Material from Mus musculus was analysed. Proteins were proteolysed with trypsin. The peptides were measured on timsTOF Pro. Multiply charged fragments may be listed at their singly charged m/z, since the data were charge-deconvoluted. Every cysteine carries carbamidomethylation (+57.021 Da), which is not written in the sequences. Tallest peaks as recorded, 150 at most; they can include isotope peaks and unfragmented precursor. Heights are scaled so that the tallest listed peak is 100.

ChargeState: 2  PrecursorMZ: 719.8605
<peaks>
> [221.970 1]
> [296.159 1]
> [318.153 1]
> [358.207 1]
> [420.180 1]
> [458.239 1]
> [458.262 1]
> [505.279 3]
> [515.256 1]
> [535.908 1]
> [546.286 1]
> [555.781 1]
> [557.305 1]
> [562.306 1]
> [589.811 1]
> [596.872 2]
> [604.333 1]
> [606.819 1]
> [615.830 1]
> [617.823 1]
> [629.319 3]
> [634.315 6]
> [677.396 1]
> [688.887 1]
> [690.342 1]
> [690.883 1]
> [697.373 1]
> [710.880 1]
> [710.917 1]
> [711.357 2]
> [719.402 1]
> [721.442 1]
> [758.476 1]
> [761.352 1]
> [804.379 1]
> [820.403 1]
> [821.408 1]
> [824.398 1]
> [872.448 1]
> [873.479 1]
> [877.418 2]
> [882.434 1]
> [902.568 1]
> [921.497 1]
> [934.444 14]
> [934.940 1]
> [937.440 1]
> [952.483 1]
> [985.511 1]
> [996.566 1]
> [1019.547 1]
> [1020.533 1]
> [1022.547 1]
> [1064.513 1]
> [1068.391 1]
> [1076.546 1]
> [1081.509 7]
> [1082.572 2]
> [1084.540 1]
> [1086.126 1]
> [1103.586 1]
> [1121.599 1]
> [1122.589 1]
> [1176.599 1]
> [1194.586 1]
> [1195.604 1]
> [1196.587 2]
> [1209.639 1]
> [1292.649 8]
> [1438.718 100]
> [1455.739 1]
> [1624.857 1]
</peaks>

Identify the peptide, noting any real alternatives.
FPLFGGWK[hydroxyisobutyryl]THY
Estimated probability: 0.90

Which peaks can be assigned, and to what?
b3 (358.207), y3 (420.180), internal GWK[hydroxyisobutyryl] (458.239), b4 (505.279), internal GGWK[hydroxyisobutyryl] (515.256), b5 (562.306), b10^2 (629.319), y4 (634.315), p-NH3^2 (711.357), y5 (820.403), y6 (877.418), y7 (934.444), b8 (1019.547), y8 (1081.509), y9-H2O (1176.599), y9 (1194.586), p (1438.718)

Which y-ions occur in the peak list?
y3, y4, y5, y6, y7, y8 and y9.

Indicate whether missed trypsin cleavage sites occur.
Count: 0.

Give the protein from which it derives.
Dolichyl-diphosphooligosaccharide--protein glycosyltransferase subunit 1 (Rpn1, Q91YQ5), residues 321 to 331.